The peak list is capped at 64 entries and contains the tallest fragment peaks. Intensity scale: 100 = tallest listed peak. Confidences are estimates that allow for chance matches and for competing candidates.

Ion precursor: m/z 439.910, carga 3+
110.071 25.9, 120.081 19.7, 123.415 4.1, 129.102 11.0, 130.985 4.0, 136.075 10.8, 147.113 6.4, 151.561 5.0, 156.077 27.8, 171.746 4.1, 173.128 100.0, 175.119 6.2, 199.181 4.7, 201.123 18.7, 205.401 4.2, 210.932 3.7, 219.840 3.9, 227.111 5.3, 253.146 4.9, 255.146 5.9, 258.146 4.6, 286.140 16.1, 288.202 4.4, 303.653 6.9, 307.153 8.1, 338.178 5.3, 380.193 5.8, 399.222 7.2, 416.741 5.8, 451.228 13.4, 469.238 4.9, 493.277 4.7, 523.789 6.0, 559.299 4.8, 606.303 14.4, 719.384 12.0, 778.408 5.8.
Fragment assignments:
mz,ion
156.077,y1
227.111,y2
469.238,y4
606.303,y5
303.653,y5^2+
719.384,y6
416.741,y7^2+
523.789,y9^2+
559.299,y10^2+
201.123,b2
451.228,y4-18
173.128,a2
286.140,ADV internal
380.193,IHE internal
399.222,LADV internal
493.277,IIHE internal
110.071,imm H
Ranked matches:
1) SLADVIIHEIAH	0.99
Modifications: none | Formula: C59H96N16O18 | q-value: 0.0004 | Precursor neutral mass: 1316.708 Da | Order not shown by the fragments: S1-L2, D4-V5, E9-I10

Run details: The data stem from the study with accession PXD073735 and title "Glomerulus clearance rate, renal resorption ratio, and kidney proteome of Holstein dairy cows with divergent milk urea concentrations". Species sampled: Bos taurus. The proteins underwent trypsin digestion. Data were collected on Q Exactive HF.